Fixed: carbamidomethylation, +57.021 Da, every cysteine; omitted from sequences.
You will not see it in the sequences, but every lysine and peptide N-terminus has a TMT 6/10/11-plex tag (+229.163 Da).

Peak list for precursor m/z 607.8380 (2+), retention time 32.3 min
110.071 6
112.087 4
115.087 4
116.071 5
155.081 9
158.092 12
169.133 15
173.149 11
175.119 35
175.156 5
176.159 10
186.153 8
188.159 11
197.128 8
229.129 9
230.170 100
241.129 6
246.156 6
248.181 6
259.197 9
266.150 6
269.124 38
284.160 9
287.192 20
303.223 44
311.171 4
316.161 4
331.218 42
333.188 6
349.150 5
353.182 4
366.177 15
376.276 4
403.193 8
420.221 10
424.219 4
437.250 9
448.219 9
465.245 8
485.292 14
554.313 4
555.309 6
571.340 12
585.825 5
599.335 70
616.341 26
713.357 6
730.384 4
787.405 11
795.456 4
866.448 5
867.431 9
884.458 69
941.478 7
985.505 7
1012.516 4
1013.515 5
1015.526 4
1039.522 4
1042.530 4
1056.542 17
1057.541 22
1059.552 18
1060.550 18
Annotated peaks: 112.087: Imm-R-NH3 | 155.081: PG internal | 158.092: y1-NH3 | 169.133: PV-CO internal | 175.119: y1 | 197.128: PV internal | 229.129: y2-NH3 | 230.170: whole tag | 246.156: y2 | 266.150: PVS-H2O internal | 269.124: PGN internal | 284.160: PVS internal | 303.223: a1 | 311.171: NPV internal | 316.161: y3-NH3 | 331.218: b1 | 333.188: y3 | 366.177: PGNP internal | 403.193: y4-NH3 | 420.221: y4 | 465.245: PGNPV internal | 485.292: b3 | 571.340: a4 | 599.335: b4 | 616.341: y6 | 713.357: y7-NH3 | 730.384: y7 | 787.405: y8 | 795.456: b6 | 866.448: y9-H2O | 867.431: y9-NH3 | 884.458: y9
Match: TPGNPVSSAR (0.99)
Elemental formula: C48[13C]4H88N15[15N]O17; Matched intensity: 71%; Source protein: CLIP-associating protein 2 (Clasp2, Q8BRT1); Position in protein: 40-49; Precursor neutral mass: 1213.661 Da; Order taken from the database: P5-V6

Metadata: The sample originates from Mus musculus. The study asks how loss of the kinases NDR1 and NDR2 in neurons affects brain proteostasis, endocytosis and autophagy. Hippocampi from five neuron-specific Ndr1/2 double knockout mice and five control littermates at postnatal day 20 were TMT 10-plex labelled and analysed for total proteome and phosphoproteome. Only two runs are deposited: one high-pH fraction of the total proteome acquired with two fragmentation methods. Conditions of this sample: strain: C57BL/6J background; material: hippocampus; time: postnatal day 20; extract: total proteome (phospho-enrichment flow-through), high-pH reversed-phase fraction; tmt mix: 5 control and 5 Ndr1/2 double knockout hippocampi; fraction: high-pH fraction 4. enzyme=trypsin. The fragmentation method was HCD, and the measurements were made on Orbitrap Eclipse.